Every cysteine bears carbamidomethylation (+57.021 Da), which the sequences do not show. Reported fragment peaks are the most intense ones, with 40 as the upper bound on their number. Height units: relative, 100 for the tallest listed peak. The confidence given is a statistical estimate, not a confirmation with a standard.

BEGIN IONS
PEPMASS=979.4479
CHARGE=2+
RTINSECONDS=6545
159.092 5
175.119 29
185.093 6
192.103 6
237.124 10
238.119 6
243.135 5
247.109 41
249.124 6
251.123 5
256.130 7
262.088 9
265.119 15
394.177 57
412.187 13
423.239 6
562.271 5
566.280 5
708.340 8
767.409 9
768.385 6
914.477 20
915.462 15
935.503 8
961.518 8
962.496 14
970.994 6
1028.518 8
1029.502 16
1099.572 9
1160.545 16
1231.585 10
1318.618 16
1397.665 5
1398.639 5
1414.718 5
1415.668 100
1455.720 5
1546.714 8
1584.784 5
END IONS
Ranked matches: {"YTFMPSAMDFYQTSLR": 0.99}
Modifications: none
Formula: C89H128N20O26S2
Theoretical neutral mass: 1956.8750 Da
Error: +3.2 ppm
Share of listed intensity explained: 75%
Peak labels:
- 1415.668: y12
- 394.177: b3-H2O
- 247.109: b2-H2O
- 175.119: y1
- 914.477: y7
- 1160.545: y9
- 1318.618: y11
- 1029.502: y8
- 265.119: b2
- 412.187: b3
- 1231.585: y10
- 237.124: a2
- 767.409: y6
- 1546.714: y13
- 708.340: y12++
- 256.130: int(PSA)
- 238.119: int(PSA-H2O)
- 185.093: int(PS)
- 249.124: int(TF)
- 1398.639: y12-NH3
- 1397.665: y12-H2O

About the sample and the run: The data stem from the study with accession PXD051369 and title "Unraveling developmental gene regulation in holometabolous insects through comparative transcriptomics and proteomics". The sample was prepared from Bombyx mori. Cleavage enzyme: trypsin. Setup: Orbitrap Exploris 480, HCD.